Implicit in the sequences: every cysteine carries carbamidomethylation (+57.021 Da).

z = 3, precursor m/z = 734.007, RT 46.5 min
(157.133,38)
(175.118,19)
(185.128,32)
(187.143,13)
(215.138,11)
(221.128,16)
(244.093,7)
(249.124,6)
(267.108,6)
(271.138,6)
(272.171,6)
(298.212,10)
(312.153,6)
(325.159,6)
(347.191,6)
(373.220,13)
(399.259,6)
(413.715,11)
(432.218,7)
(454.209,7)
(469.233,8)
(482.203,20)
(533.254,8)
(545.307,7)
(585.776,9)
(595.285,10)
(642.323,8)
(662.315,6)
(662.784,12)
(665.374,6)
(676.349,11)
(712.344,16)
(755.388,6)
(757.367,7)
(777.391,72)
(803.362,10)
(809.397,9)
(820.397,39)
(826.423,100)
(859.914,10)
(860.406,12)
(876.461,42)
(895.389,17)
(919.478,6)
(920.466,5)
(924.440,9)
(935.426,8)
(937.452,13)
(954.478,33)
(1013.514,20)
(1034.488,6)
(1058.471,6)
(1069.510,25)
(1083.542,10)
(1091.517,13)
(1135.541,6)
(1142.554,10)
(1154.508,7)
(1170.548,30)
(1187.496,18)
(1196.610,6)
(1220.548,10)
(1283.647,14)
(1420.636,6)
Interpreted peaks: 175.12 y1 +R, 432.22 y3 +QE, 545.31 y4 +L, 676.35 y5 +M, 777.39 y6 +T, 876.46 y7 +V, 1013.51 y8 +H, 1142.55 y9 +E, 1420.64 y11 +DY, 803.36 y13^2+ +GQ, 859.91 y14^2+ +L, 924.44 y15^2+ +E, 662.32 y16^3+ +H, 482.20 b5, 595.29 b6 +L, 895.39 b9 +GQD, 1058.47 b10 +Y, 1187.50 b11 +E, 662.78 b12^2+ +H
Possible identities: {"AGSHELGQDYEHVTMLQER": 0.99}
PTMs: none | Molecular formula: C92H142N28O33S | Theoretical neutral mass: 2199.0015 Da | Matched intensity: 33% | Bonds covered: 14 of 18 | From protein: Spectrin beta chain, non-erythrocytic 1 (SPTBN1, Q01082) | Protein's organism: Homo sapiens | Neutral mass: 2198.999 Da | Cleavage: one end was not made by the enzyme | Residues whose order the peaks leave open: A1-S3, G7-Q8, Q17-E18

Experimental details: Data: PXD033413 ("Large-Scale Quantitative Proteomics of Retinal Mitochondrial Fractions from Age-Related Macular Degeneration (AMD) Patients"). Organism(s): Homo sapiens. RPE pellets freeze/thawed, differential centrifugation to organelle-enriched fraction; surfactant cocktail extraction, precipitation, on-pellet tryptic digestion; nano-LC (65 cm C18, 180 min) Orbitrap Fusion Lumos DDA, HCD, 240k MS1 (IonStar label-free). Sample details: material: retinal pigment epithelium, organelle-enriched fraction; clinical group: early AMD (Minnesota Grading System stage 2). Peptides were generated by digestion with trypsin. The mass spectrometer used for acquisition was Orbitrap Fusion Lumos.